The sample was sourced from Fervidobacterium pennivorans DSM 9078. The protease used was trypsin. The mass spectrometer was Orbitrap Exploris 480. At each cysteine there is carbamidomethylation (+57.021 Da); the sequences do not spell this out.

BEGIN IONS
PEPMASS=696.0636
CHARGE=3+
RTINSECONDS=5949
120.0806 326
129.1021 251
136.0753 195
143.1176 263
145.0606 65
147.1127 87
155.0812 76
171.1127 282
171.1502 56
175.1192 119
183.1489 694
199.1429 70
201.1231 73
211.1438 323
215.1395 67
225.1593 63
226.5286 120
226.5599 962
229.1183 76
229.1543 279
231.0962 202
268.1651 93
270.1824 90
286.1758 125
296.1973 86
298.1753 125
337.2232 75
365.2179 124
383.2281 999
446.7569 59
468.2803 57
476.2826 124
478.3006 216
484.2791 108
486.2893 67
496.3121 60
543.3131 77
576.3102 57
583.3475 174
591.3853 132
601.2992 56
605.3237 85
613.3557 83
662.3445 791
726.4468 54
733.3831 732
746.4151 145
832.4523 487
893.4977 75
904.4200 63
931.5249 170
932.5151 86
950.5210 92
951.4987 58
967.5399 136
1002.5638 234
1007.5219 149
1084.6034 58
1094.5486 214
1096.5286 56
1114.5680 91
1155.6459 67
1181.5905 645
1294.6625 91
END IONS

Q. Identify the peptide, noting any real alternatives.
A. VAVETLLTTGVAVVAGEVTTR
Confidence: high
Lower-ranked matches: n/a

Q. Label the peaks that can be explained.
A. a2+ at 143.12 | b2+ at 171.11 | y1+ at 175.12 | b3+ at 270.18 | y4+ at 476.28 | y5+ at 605.32 | b6+ at 613.36 | y6+ at 662.34 | b7+ at 726.45 | y7+ at 733.38 | y8+ at 832.45 | y9+ at 931.52 | b10-H2O+ at 967.54 | y10+ at 1002.56 | b12+ at 1155.65

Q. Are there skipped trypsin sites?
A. No missed sites.

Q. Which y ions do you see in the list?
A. y1, y4, y5, y6, y7, y8, y9 and y10.